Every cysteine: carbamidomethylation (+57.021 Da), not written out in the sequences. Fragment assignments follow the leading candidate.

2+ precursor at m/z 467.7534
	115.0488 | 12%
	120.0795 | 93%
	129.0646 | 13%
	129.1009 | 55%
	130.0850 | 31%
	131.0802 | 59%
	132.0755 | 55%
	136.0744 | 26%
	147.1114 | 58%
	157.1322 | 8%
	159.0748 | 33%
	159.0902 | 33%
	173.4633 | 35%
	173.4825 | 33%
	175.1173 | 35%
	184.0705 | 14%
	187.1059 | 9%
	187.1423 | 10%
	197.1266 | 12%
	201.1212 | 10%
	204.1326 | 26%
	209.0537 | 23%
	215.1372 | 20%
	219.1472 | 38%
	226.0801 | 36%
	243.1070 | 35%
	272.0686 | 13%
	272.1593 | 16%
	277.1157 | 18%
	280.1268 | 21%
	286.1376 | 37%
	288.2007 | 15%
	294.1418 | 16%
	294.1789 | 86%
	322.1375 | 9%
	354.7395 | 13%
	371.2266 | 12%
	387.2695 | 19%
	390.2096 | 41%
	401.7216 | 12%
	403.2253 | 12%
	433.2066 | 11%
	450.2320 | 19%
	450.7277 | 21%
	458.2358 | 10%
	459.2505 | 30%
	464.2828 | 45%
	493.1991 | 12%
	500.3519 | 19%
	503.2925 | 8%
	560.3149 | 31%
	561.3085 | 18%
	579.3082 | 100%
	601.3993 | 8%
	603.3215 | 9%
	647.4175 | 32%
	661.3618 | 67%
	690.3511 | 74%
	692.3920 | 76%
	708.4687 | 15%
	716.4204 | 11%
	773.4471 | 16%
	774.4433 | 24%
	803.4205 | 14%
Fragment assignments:
imm F	120.0795
y1-H2O	129.1009
y1-NH3	130.0850
y1	147.1114
b2-NH3	226.0801
b2	243.1070
int. LDG	286.1376
y2	294.1789
y7-H2O^2	401.7216
int. DGLF	433.2066
y4	464.2828
y5	579.3082
y6	692.3920
y7-NH3	803.4205
Best candidate: NQLDGLFK, 99%
Monoisotopic mass: 933.4920 Da
Error: +0.3 ppm
Share of listed intensity explained: 38%
Bond coverage: 5 of 7
Measured neutral mass: 933.492 Da
Order not shown by the fragments: N1-Q2, G5-L6
Likely co-fragmented peptide: SAITGLWGK (2+, m/z 466.76): b2 159.0748, y2 204.1326, b3 272.1593, y3 390.2096, y4 503.2925, y5 560.3149, y6 661.3618, y7 774.4433

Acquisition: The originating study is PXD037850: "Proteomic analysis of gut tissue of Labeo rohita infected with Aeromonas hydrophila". The material is from Labeo rohita. The sample: material: intestine tissue; treatment: vehicle (PBS injection); time: 48 hours post infection. Proteolysis: trypsin. Peptides were fragmented with HCD and the spectra were recorded on Orbitrap Fusion.